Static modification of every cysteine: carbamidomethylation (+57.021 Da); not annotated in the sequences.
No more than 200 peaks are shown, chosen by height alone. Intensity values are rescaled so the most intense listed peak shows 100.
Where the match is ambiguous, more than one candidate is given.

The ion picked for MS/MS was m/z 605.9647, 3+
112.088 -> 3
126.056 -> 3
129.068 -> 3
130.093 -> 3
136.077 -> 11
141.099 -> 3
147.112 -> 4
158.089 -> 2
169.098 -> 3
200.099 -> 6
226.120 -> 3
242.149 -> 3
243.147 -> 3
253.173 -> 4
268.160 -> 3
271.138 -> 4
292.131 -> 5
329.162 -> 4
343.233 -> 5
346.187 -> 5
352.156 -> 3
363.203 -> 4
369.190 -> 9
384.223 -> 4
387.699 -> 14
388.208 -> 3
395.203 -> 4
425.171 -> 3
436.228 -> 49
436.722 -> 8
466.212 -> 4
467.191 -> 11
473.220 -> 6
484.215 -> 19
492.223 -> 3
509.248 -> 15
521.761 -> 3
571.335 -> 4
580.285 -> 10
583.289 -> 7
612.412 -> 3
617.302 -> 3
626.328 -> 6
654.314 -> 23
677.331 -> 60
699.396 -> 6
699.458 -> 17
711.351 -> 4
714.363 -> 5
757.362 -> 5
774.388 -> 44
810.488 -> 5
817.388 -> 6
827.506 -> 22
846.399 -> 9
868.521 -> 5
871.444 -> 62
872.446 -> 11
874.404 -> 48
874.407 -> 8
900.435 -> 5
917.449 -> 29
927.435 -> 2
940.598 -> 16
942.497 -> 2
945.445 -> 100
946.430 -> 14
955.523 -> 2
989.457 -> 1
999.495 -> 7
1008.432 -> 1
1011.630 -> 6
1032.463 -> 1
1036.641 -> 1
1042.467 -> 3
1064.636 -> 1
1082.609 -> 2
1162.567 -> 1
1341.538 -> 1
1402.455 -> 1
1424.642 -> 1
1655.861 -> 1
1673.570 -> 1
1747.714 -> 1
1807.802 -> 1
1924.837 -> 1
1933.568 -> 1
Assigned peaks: 346.19 = y4, 509.25 = y5 +Y, 580.29 = y6 +A, 677.33 = y7 +P, 774.39 = y8 +P, 387.70 = y8++, 871.44 = y9 +P, 436.23 = y9++, 942.50 = y10 +A, 999.50 = y11 +G, 1162.57 = y12 +Y, 617.30 = y13++ +A, 369.19 = b3 +RPD, 484.22 = b4 +D, 583.29 = b5 +V, 654.31 = b6 +A, 817.39 = b7 +Y, 874.40 = b8 +G, 945.45 = b9 +A, 473.22 = b9++, 521.76 = b10++ +P, 158.09 = y1-NH3, 329.16 = y4-NH3, 492.22 = y5-NH3, 757.36 = y8-NH3, 352.16 = b3-NH3, 466.21 = b4-H2O, 467.19 = b4-NH3, 927.44 = b9-H2O, 626.33 = a6, 917.45 = a9, 169.10 = int. AP, 226.12 = int. GAP, 292.13 = int. AYG, 363.20 = int. APPP, 112.09 = imm(R-NH3), 136.08 = imm(Y), 872.45 = y9 isotope
Top hit: RPDDVAYGAPPPAYGGGR - firm
Mods: none | Calculated monoisotopic mass: 1814.8700 Da | Intensity explained: 74% | Residues the ladder does not order: R1-D3, G15-R18
Another precursor seems to contribute: GAAALQSLRPVK [z=2] - 129.07 = b2, 147.11 = y1, 343.23 = y3, 384.22 = b5, 699.46 = y6, 827.51 = y7, 940.60 = y8, 1011.63 = y9

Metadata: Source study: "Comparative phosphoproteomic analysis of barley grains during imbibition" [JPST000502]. Recorded for this sample: organism: Hordeum vulgare; strain: Golden Promise; material: embryo; extract: phosphopeptide enrichment (HAMMOC, titania). The enzyme used for digestion was trypsin. Data were collected on TripleTOF 5600.